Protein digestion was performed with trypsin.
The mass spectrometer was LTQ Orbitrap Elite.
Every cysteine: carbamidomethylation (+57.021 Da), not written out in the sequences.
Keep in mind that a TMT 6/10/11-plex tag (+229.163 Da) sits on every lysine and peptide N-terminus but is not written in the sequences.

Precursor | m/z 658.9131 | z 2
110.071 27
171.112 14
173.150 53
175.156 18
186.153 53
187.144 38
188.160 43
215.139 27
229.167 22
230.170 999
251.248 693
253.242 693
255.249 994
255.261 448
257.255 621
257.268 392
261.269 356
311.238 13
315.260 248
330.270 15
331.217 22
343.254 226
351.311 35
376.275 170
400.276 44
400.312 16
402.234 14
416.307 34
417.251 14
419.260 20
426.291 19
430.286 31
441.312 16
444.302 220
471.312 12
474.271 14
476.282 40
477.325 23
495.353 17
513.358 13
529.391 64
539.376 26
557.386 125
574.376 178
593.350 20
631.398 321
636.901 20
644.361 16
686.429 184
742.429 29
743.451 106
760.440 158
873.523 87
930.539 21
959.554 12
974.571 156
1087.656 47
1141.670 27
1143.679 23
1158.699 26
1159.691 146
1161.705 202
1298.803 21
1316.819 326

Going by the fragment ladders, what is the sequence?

Precursor at m/z 658.9131 and 2+, hence neutral mass 1315.812 Da.

y-ion ladder, read starting at the C-terminus, from H2O plus a proton (19.018):
y1 376.275: +357.257 = K(+229.16)
y2 477.325: +101.050 = T
y3 574.376: +97.051 = P
y4 631.398: +57.022 = G
y5 760.440: +129.042 = E
y6 873.523: +113.083 = L/I
y7 974.571: +101.048 = T
Beyond the last y ion, up to the whole peptide (MH+): 342.25 = L/I with the terminal +229.16

b series, reading in from the N-terminus, initial value a proton (1.007):
b1 343.254: +342.247 = L/I with the terminal +229.16
b2 444.302: +101.048 = T
b3 557.386: +113.084 = L/I
b4 686.429: +129.043 = E
b5 743.451: +57.022 = G
From: last b ion; to: whole peptide (MH+ - H2O); difference: 555.36 = a gap (residues unknown)

The matched peptide is ITLEGPTK, calculated mass 1315.812 Da. Telling L from I takes more than these masses.

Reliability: confident
Ion assignments:
| m/z | ion |
|---|---|
| 230.170 | cleaved tag |
| 1316.819 | precursor |
| 631.398 | y4 |
| 315.260 | a1 |
| 343.254 | b1 |
| 444.302 | b2 |
| 686.429 | b4 |
| 574.376 | y3 |
| 376.275 | y1 |
| 760.440 | y5 |
| 974.571 | y7 |
| 557.386 | b3 |
| 743.451 | b5 |
| 873.523 | y6 |
| 529.391 | a3 |
| 416.307 | a2 |
| 742.429 | y5-H2O |
| 539.376 | b3-H2O |
| 477.325 | y2 |
| 426.291 | b2-H2O |